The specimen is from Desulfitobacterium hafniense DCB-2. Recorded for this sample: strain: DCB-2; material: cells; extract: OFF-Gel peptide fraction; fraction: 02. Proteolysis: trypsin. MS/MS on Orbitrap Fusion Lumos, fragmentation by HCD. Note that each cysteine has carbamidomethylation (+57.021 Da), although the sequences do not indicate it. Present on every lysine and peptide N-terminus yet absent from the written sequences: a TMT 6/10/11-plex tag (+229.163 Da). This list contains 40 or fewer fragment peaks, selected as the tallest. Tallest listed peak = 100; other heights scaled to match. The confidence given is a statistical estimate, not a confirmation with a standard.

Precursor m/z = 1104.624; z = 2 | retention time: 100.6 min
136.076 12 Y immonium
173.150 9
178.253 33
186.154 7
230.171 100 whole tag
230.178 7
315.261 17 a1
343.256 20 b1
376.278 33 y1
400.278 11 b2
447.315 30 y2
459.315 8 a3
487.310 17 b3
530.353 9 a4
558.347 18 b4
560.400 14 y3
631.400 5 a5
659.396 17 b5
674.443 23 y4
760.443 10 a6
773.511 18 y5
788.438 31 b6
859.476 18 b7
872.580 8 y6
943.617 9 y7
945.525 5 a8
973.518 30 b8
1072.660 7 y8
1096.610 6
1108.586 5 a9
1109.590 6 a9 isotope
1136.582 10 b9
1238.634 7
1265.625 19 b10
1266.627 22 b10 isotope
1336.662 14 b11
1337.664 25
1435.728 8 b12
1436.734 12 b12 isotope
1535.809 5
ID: IGSATEANYEAVVNLAK
Reliability: 0.99
Also possible: none in contention
Molecular formula: C92[13C]8H164N22[15N]2O31; Calculated monoisotopic mass: 2207.2203 Da; Protein: CO dehydrogenase/acetyl-CoA synthase delta subunit, TIM barrel (Dhaf_2796, B8FXA1); Protein positions: 179-195; Protein's organism: Desulfitobacterium hafniense; Measured neutral mass: 2207.233 Da; Order not fixed by the main ion series: none